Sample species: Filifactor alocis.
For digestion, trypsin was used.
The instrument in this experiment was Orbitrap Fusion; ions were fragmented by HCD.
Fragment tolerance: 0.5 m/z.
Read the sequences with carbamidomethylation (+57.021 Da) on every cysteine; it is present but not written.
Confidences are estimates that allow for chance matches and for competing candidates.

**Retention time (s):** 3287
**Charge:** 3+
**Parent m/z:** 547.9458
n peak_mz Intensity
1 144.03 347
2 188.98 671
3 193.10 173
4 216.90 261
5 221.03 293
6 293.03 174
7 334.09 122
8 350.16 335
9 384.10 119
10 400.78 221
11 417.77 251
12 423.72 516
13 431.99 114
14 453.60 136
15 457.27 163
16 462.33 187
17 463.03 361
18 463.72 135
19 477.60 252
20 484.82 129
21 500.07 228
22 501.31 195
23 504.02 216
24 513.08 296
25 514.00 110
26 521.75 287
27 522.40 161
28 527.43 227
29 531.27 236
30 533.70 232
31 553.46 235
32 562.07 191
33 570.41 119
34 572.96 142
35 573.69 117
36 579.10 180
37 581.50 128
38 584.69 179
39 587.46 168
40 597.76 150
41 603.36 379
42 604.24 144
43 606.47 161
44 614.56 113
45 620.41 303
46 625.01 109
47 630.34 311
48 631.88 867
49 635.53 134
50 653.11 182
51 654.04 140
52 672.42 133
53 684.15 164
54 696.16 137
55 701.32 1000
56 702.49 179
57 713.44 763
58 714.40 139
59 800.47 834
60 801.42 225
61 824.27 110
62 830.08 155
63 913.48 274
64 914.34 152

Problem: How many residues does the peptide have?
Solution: Length: 14 residues.

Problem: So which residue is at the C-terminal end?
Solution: Lysine, i.e. K.

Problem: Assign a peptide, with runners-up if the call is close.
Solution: DTYGYEIVAVNNRK - 0.99

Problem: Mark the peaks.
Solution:
  188.98 a2
  400.78 y7(2+)
  457.27 y8(2+)
  462.33 b8-H2O(2+)
  521.75 y9(2+)
  531.27 y4
  603.36 y10(2+)
  630.34 y5
  631.88 y11(2+)
  701.32 y6
  702.49 y6 13C
  713.44 y12(2+)
  800.47 y7
  801.42 y7 13C
  824.27 b7-H2O
  913.48 y8
  914.34 y8 13C

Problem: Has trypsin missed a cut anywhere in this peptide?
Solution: The sequence shows 1: after R13.

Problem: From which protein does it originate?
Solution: Glyceraldehyde-3-phosphate dehydrogenase (gap, D6GSK9), residues 26 to 39.